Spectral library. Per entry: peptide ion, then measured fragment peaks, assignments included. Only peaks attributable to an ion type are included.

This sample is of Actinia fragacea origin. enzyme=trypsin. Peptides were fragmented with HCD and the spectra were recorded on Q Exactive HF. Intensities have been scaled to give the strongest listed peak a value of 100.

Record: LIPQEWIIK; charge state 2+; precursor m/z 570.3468
102.055	16 immonium E
129.103	55 y1-18
130.087	34 y1-17
147.113	63 y1
159.092	25 immonium W
199.181	100 a2
227.176	18 b2
260.197	38 y2
355.161	31 internal PQE
457.261	79 y7^2+
541.242	37 internal PQEW
654.325	43 internal PQEWI
688.402	16 y5
816.459	24 y6
913.515	60 y7
Probability: 0.99

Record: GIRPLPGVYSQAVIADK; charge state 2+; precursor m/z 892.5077
129.103	34 y1-18
130.087	21 y1-17
136.076	40 immonium Y
147.113	56 y1
262.140	64 y2
327.214	45 b3
333.177	93 y3
446.261	73 y4
477.284	18 b9^2+
537.350	34 b5
545.330	20 y5
620.346	100 b12^2+
669.880	27 b13^2+
790.494	38 b8
953.551	28 b9
1168.653	20 b11
1211.690	17 a12
1239.686	43 b12
1310.756	36 a13
1338.751	69 b13
1423.839	28 a14
1424.840	29 a14 isotope
1451.837	29 b14
1452.833	47 b14 isotope
1522.877	22 b15
1523.877	24 b15 isotope
1637.908	23 b16
Probability: 0.99